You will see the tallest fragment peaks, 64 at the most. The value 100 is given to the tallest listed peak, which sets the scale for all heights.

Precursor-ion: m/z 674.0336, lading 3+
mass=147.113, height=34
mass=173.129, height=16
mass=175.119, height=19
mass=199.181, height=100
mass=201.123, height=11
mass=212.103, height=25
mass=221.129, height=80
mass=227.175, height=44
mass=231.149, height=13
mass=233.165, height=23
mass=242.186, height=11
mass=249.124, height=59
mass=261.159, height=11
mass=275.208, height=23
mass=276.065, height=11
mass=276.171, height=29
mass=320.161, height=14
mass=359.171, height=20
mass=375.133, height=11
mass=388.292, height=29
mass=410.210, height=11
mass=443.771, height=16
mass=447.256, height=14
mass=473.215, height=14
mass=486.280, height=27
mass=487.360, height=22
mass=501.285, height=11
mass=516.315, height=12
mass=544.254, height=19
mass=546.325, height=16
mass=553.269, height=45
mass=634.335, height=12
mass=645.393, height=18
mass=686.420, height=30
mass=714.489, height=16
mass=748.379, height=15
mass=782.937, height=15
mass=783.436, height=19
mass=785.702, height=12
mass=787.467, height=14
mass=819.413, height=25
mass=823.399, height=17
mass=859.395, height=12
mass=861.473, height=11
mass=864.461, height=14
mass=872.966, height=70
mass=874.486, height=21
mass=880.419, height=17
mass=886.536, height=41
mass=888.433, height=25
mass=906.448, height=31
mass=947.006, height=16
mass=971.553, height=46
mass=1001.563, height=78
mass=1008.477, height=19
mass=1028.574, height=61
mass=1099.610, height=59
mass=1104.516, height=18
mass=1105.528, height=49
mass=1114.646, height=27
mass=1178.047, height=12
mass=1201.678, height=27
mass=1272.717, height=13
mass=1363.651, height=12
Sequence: KFPNFNASLDGDNLVLKK, 99%
Modified residues: none; Calculated monoisotopic mass: 2019.0789 Da; Precursor mass error: +0.0 ppm; Matched intensity: 36%; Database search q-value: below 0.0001; Neutral mass: 2019.079 Da; Order taken from the database: K1-F2, P3-F5, G11-D12, N13-L14
Peak labels: 1001.563 is y9; 872.966 is y16^2; 886.536 is y8; 147.113 is y1; 906.448 is b8; 276.171 is b2; 388.292 is y3; 1201.678 is y11; 1114.646 is y10; 819.413 is b7; 888.433 is b8-H2O; 275.208 is y2; 487.360 is y4; 359.171 is int(FPN); 544.254 is int(PNFNA); 714.489 is y6; 443.771 is y8^2; 748.379 is b6; 473.215 is int(PNFN); 1272.717 is y12; 634.335 is b5; 501.285 is y9^2; 410.210 is b7^2

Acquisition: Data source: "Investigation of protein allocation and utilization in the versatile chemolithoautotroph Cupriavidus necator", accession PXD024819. This sample is of Cupriavidus necator H16 origin. Recorded for this sample: strain: H16 (DSM 428); genome: GCA_000009285.2; material: whole cells; setting: chemostat steady state; medium: minimal medium, ammonium limitation (fructose carbon source); dilution rate: 0.20 per hour. Proteins were digested with trypsin. Fragmentation was carried out by HCD, with Q Exactive HF as the instrument.